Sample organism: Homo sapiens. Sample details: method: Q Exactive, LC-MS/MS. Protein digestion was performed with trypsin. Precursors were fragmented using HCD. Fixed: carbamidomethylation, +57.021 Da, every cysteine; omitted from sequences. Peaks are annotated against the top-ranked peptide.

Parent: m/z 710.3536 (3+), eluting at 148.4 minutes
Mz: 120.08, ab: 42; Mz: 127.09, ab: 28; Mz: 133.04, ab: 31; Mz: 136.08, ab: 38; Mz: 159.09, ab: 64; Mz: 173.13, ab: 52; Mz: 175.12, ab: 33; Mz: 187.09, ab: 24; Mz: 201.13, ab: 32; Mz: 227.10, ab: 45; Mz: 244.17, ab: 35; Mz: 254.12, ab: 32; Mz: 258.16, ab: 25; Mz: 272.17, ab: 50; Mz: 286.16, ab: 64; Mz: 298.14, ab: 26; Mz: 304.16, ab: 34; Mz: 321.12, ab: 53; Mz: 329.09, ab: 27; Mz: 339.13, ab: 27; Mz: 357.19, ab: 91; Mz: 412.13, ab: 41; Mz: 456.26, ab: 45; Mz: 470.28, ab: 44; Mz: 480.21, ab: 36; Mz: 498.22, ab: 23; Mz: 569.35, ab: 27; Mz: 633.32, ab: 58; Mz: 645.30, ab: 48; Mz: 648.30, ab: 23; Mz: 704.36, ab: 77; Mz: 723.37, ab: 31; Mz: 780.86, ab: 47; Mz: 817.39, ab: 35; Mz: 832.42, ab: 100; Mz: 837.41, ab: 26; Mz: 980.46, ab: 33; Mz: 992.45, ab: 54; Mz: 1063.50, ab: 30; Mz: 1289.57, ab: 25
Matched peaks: y1 (175.12); y2 (304.16); y5 (633.32); y6 (704.36); y8 (832.42); y9 (992.45); y10 (1063.50); y12²⁺ (645.30); y15²⁺ (780.86); y16²⁺ (837.41); b2 (286.16); b3 (357.19); b4 (456.26); b5 (569.35); a2 (258.16); int. SL-CO (173.13); int. SL (201.13); int. PE (227.10); int. PEA (298.14); int. WAVL (470.28); int. PSSPE (498.22); imm. C(cam) (133.04); imm. W (159.09)
Top hit: VWAVLPSSPEACGAASLQ[+0.9840]ER 99%
PTMs: deamidation on Q18 | Calculated monoisotopic mass: 2128.0259 Da | Share of listed intensity explained: 65% | Organism: Homo sapiens | Precursor neutral mass: 2128.039 Da | Order not shown by the fragments: V1-W2, P6-S8, P9-E10, G13-A14, S16-Q18